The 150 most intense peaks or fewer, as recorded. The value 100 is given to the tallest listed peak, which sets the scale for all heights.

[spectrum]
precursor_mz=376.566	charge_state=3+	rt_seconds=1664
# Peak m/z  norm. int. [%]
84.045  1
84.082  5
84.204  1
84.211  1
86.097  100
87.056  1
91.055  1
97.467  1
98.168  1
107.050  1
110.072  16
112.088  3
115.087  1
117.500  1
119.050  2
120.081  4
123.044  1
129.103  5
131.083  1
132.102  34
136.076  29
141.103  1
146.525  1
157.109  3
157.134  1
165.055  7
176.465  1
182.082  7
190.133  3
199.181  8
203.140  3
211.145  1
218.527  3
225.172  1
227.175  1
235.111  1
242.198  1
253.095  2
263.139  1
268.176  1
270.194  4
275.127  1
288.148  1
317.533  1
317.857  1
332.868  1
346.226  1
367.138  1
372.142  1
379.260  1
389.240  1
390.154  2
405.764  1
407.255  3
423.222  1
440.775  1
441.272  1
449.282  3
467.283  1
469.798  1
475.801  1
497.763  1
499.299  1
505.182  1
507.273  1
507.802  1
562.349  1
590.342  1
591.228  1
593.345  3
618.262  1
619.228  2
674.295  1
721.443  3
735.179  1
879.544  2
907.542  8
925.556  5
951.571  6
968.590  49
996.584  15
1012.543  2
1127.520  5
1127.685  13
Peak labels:
84.082,immonium K-NH3
86.097,immonium L/I
110.072,immonium H
112.088,immonium R-NH3
120.081,immonium F
132.102,y1
203.140,y2
235.111,int(FS)
242.198,a2
268.176,b4++
270.194,b2
346.226,b5++
379.260,a3
389.240,b3-H2O
407.255,b3
593.345,y5
721.443,y6
907.542,b7-H2O
925.556,b7
968.590,a8
996.584,b8
1127.685,precursor
Suggested sequence: RLHKRFSAL
Estimated confidence: 0.99
PTMs: none; Calculated mass: 1126.6723 Da; Bond coverage: 6 of 8; From protein: Chondroitin sulfate glucuronyltransferase (CHPF2, Q9P2E5); Position in protein: 316-324; Organism: Homo sapiens; Neutral mass: 1126.676 Da; Order not shown by the fragments: R1-L2, F6-S7

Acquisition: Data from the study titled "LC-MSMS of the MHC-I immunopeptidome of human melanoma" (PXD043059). The biological material was derived from Homo sapiens. The sample: extract: MHC class I immunoprecipitated peptides. Note that the peptides were measured with no protease digestion. Acquired on orbitrap.